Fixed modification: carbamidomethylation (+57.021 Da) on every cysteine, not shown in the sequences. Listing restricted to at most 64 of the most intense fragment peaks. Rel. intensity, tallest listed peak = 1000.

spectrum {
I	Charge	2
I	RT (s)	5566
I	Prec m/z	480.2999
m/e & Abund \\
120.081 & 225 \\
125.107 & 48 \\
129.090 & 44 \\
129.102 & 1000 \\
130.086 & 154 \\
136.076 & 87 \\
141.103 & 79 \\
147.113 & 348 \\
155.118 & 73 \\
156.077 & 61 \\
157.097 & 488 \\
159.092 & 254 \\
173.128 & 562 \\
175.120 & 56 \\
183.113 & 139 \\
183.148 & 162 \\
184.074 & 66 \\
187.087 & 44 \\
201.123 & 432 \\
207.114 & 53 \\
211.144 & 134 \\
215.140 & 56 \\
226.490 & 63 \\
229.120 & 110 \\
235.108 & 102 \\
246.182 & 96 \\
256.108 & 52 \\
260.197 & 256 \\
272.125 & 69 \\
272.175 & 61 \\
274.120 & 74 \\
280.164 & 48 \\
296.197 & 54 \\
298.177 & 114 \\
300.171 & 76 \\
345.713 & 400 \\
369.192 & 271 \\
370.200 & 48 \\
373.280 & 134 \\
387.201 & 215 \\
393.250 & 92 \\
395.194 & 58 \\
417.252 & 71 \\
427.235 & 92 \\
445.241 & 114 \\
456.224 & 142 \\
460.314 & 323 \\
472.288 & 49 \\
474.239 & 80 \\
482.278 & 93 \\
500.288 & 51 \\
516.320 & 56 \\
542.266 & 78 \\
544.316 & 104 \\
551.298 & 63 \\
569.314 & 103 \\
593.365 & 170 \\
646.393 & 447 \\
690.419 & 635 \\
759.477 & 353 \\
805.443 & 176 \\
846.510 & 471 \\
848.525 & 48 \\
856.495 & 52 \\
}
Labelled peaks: 147.11 = y1 | 260.20 = y2 | 373.28 = y3 | 460.31 = y4 | 646.39 = y5 | 759.48 = y6 | 846.51 = y7 | 201.12 = b2 | 500.29 = b4 | 129.10 = y1-H2O | 130.09 = y1-NH3 | 183.11 = b2-H2O | 296.20 = b3-H2O | 482.28 = b4-H2O | 569.31 = b5-H2O | 173.13 = a2 | 369.19 = SLW-H2O internal | 387.20 = SLW internal | 159.09 = immonium W
Leading candidate: LSLWSILK (firm, 99%)
Mods: none
Intensity explained: 53%
Cleavages seen: 7 of 7
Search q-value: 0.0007
Measured neutral mass: 958.585 Da
Order taken from the database: none

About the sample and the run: Species: Sporothrix sp. Protein cleavage by trypsin. The spectra come from Orbitrap Exploris 480, and fragmentation was by HCD.